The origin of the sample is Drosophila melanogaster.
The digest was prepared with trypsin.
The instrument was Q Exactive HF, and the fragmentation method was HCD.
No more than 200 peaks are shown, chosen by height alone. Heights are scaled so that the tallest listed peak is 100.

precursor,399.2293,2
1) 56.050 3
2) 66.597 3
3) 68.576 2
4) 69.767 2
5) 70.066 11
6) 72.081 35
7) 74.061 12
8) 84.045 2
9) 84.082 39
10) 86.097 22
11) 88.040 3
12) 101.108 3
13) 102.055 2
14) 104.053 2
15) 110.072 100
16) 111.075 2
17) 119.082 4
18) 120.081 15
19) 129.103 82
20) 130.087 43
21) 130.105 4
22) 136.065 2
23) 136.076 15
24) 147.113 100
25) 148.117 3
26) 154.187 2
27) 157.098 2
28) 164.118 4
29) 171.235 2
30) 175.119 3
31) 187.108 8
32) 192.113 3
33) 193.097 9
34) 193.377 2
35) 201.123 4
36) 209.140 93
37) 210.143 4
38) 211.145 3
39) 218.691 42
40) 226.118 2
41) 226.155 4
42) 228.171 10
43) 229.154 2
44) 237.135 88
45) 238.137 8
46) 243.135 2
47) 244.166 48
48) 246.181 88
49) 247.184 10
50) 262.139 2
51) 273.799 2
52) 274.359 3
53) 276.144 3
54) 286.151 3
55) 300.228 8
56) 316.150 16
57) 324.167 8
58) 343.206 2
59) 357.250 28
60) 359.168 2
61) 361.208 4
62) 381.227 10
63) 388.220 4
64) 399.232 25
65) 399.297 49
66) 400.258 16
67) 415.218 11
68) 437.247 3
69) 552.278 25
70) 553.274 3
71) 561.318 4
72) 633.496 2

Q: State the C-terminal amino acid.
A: Lysine, K.

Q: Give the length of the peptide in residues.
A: Its length is 7 residues.

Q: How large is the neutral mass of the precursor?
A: Neutral mass: 796.444 Da; formula: (m/z − 1.00728) × 2.

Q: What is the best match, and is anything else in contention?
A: HVSLDVK
Match confidence: 0.99

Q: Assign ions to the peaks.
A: 147.11 [y1], 246.18 [y2], 361.21 [y3], 237.14 [b2], 324.17 [b3], 437.25 [b4], 552.28 [b5], 129.10 [y1-H2O], 130.09 [y1-NH3], 228.17 [y2-H2O], 229.15 [y2-NH3], 209.14 [a2], 399.23 [parent²⁺], 187.11 [VS internal], 201.12 [SL internal], 316.15 [SLD internal], 415.22 [VSLD internal], 72.08 [immonium V], 84.08 [immonium K-NH3], 86.10 [immonium L/I], 88.04 [immonium D], 101.11 [immonium K], 110.07 [immonium H], 111.08 [immonium H+i], 130.11 [y1-H2O+i], 148.12 [y1+i], 210.14 [a2+i], 238.14 [b2+i], 247.18 [y2+i]